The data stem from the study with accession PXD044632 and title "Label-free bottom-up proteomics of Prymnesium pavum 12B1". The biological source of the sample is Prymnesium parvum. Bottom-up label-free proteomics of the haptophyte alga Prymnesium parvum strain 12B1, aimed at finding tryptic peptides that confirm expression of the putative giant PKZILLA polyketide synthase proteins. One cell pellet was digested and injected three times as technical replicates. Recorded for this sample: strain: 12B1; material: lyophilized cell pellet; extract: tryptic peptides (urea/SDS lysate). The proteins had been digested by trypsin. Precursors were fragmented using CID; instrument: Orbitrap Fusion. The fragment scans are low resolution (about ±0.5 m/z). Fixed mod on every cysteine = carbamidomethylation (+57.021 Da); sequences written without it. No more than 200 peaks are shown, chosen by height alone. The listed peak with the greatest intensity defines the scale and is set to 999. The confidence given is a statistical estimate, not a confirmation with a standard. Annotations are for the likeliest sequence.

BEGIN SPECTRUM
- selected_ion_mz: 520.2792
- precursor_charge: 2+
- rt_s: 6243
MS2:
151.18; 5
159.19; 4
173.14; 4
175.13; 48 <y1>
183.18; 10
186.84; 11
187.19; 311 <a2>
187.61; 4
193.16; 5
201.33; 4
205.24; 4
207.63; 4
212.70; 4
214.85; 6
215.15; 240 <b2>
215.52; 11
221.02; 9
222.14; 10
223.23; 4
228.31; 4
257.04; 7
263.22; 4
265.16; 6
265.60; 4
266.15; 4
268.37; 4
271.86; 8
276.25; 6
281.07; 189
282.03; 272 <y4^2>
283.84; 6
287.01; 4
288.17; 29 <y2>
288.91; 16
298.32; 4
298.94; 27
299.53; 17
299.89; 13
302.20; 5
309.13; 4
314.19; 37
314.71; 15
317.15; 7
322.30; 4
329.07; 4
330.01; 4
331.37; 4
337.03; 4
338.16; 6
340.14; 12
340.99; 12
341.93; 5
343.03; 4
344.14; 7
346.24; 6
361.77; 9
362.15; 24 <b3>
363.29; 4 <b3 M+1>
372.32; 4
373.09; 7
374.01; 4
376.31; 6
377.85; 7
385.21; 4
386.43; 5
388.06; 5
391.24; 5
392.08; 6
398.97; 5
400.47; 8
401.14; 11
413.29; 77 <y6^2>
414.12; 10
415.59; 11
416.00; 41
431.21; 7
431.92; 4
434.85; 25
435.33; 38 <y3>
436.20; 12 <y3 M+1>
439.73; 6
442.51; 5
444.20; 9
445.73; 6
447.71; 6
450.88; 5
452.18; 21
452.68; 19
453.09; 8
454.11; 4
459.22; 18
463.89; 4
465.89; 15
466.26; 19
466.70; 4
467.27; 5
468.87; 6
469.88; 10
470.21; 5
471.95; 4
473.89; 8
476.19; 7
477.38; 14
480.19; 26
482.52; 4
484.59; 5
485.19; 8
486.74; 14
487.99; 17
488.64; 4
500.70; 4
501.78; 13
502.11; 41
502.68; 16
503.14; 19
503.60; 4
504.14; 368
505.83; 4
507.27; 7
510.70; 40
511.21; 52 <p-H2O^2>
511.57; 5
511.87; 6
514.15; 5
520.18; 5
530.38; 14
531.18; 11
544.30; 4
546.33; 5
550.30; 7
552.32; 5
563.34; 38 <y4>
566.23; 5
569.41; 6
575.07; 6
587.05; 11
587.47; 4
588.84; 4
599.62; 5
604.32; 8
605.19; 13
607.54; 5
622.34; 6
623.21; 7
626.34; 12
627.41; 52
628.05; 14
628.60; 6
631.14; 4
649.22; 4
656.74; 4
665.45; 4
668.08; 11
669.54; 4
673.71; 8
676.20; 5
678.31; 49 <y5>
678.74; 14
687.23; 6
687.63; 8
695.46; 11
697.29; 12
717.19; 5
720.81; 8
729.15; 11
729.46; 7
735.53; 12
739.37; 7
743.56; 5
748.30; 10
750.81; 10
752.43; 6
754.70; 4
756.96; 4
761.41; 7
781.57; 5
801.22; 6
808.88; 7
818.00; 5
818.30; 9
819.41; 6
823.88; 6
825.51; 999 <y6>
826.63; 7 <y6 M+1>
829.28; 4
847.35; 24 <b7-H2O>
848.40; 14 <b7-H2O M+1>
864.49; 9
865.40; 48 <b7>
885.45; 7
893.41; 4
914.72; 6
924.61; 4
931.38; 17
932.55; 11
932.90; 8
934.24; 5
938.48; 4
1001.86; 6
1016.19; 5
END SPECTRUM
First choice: TIFDQFLR
Estimated probability: 99%
Modified residues: none; Chemical formula: C49H74N12O13; Monoisotopic mass: 1038.5498 Da; Precursor error: -5.8 ppm; Share of listed intensity explained: 52%; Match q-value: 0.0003; Protein: Dynein heavy chain (AB1Y20_006588, A0AB34J026); Taxon: Prymnesium parvum; Measured neutral mass: 1038.544 Da